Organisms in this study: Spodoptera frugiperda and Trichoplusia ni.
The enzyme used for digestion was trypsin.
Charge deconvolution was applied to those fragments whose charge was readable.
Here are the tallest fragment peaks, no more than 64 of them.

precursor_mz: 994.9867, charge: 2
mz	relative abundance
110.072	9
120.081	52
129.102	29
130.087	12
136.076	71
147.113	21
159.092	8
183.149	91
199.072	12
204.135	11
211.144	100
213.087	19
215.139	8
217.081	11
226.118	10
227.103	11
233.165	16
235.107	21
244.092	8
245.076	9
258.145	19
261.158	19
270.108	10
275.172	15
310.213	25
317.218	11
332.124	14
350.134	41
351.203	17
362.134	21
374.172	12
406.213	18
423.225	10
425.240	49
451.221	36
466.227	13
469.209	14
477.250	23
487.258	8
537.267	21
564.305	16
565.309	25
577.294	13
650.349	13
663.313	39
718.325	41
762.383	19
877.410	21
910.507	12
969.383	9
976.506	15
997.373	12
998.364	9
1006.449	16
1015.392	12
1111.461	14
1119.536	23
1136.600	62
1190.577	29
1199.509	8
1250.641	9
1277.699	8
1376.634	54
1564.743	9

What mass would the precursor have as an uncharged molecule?
1987.959 Da, which is the difference m/z − 1.00728 multiplied by 2.

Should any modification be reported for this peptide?
Nope.

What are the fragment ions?
147.113 y1+ +K | 275.172 y2+ +Q | 406.213 y3+ +M | 477.250 y4+ +A | 663.313 y6+ +GE | 762.383 y7+ +V | 877.410 y8+ +D | 1006.449 y9+ +E | 1119.536 y10+ +L | 1190.577 y11+ +A | 1564.743 y14+ +STW | 211.144 b2+ +PL | 310.213 b3+ +V | 425.240 b4+ +D | 129.102 y1-H2O+ | 130.087 y1-NH3+ | 258.145 y2-NH3+ | 183.149 a2+ | 217.081 internal ED-CO | 245.076 internal ED | 159.092 imm. W

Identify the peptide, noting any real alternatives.
PLVDSTWALEDVGEAMQK
Probability correct: 0.99

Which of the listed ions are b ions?
b2, b3 and b4.